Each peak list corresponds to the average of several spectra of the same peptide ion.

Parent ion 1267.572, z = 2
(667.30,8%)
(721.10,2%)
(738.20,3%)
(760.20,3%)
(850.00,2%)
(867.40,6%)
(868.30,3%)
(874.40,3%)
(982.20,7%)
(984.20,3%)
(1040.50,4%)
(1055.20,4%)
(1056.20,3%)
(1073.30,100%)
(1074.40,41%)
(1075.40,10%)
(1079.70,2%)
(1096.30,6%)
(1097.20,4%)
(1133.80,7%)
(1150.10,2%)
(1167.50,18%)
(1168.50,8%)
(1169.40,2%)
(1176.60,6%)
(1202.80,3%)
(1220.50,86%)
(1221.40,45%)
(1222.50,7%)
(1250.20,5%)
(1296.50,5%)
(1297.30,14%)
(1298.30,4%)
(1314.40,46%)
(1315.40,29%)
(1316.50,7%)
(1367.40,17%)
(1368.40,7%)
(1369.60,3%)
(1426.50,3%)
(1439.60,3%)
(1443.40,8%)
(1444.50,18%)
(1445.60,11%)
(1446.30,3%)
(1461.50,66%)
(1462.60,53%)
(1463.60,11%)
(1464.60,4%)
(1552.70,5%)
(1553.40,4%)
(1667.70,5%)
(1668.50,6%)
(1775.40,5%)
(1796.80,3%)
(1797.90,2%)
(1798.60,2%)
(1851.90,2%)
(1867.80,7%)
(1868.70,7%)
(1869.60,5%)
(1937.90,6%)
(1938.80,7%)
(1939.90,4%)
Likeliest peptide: NPQVDIAEDNAFFPSEYSLSQY
Conf.: 90%
Modified residues: none | Explained intensity: 85% | Bond coverage: 10 of 21 | Species: Escherichia coli
Peaks accounted for: 1073.30 y(9), 1220.50 y(10), 1461.50 b(13), 1462.60 b(13) 13C, 1314.40 b(12), 1221.40 y(10) 13C, 1074.40 y(9) 13C, 1315.40 b(12) 13C, 1444.50 b(13)-NH3, 1167.50 b(11), 1367.40 y(11), 1297.30 b(12)-NH3, 1445.60 b(13)-NH3 13C, 1443.40 b(13)-H2O, 667.30 b(6), 1168.50 b(11) 13C, 1938.80 b(17) 13C, 1368.40 y(11) 13C, 982.20 b(9), 1868.70 y(16) 13C, 1867.80 y(16), 1096.30 b(10), 1937.90 b(17), 867.40 b(8), 1668.50 y(14) 13C, 1667.70 y(14), 1552.70 y(13), 1296.50 b(12)-H2O, 1298.30 b(12)-NH3 13C, 1097.20 b(10) 13C, 1796.80 y(15), 760.20 y(6), 738.20 b(7), 868.30 b(8) 13C, 721.10 b(7)-NH3, 1797.90 y(15) 13C

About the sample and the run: The sample derives from Escherichia coli. Fragmented using CID. Fragment tolerance: 0.5 m/z.